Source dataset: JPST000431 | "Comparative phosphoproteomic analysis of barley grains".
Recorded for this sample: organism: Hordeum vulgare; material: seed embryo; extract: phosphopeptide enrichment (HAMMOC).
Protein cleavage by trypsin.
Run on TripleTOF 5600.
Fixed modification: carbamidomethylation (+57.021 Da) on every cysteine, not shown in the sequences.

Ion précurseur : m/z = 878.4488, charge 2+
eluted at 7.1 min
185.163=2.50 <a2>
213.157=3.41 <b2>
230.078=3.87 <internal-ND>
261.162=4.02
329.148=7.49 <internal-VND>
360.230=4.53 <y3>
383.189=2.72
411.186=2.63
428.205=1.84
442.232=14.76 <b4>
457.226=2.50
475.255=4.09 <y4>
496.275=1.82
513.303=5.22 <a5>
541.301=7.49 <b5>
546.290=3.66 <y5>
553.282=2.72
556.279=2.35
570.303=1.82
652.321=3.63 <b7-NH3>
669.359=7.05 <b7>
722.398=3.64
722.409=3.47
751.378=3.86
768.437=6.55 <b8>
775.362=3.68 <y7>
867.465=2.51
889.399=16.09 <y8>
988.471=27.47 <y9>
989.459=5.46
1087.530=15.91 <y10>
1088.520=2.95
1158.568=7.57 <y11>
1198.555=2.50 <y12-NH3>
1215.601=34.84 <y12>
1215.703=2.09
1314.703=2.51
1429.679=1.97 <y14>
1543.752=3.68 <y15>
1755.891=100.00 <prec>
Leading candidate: LVNDVGAVVNNDADVNK [99%]
Error: +1.8 ppm; Backbone bonds with an ion: 12 of 16; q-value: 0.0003; Measured neutral mass: 1754.883 Da; Residues whose order the peaks leave open: L1-V2, N11-D12, V15-K17